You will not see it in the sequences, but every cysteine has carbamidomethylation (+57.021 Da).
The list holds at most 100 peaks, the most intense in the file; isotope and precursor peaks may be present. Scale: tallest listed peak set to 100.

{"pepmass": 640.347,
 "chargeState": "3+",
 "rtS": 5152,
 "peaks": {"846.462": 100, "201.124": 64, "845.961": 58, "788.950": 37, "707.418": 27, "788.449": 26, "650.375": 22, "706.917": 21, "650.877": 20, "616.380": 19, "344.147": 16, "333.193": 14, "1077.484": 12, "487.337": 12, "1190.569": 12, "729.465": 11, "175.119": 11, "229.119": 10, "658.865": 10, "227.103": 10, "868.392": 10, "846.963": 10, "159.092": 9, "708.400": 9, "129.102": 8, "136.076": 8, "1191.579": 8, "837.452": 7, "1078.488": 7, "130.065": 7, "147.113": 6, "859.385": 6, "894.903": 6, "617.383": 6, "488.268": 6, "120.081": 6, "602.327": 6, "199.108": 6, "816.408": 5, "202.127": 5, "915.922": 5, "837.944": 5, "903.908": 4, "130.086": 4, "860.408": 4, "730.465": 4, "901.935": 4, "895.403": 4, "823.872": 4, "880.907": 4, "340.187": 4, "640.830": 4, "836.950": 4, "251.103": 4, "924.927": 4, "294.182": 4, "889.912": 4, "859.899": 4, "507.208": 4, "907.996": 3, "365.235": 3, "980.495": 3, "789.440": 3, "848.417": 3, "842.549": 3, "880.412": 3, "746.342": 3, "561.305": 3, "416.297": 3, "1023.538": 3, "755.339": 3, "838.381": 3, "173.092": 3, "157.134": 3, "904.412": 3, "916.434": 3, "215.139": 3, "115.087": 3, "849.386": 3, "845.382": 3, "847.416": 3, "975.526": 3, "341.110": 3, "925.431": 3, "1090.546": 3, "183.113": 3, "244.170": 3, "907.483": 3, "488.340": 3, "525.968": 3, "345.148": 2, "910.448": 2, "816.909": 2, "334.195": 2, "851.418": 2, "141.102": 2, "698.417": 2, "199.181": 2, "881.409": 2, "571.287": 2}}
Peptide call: DLDYIGRDELLEALKR
P(correct): 99%
Bond coverage: 10 of 15; From protein: Inactive ATP-dependent zinc metalloprotease FTSHI 4 (KIW84_051984, A0A9D4WMH4); Position in protein: 533-548; Observed mass: 1918.019 Da; Residues the ladder does not order: D1-L2, G6-E9, L14-K15
Peaks accounted for: y14(2+) isotope 846.462 | a2 201.124 | y14(2+) 845.961 | y13(2+) isotope 788.950 | y12(2+) isotope 707.418 | y13(2+) 788.449 | y11(2+) 650.375 | y12(2+) 706.917 | y11(2+) isotope 650.877 | y5 616.380 | b3 344.147 | b9 1077.484 | y4 487.337 | b10 1190.569 | y6 729.465 | y1 175.119 | b2 229.119 | y14(2+) 2nd isotope 846.963 | imm. Y 136.076 | b10 isotope 1191.579 | y14-17(2+) 837.452 | b9 isotope 1078.488 | y5 isotope 617.383 | a2 isotope 202.127 | y6 isotope 730.465 | y14-18(2+) 836.950 | b4 507.208 | y6(2+) 365.235 | y7 842.549 | y3 416.297 | y4(2+) 244.170 | y4 isotope 488.340 | y13(3+) 525.968 | b3 isotope 345.148

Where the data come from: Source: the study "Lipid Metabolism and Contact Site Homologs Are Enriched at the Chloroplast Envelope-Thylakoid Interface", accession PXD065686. Species of origin: Lathyrus oleraceus. Experimental condition: material: chloroplast membrane fraction; extract: sucrose gradient membrane fraction, in-gel tryptic digest. Proteins were subjected to digestion with trypsin. Tandem mass spectra were obtained on Orbitrap Eclipse.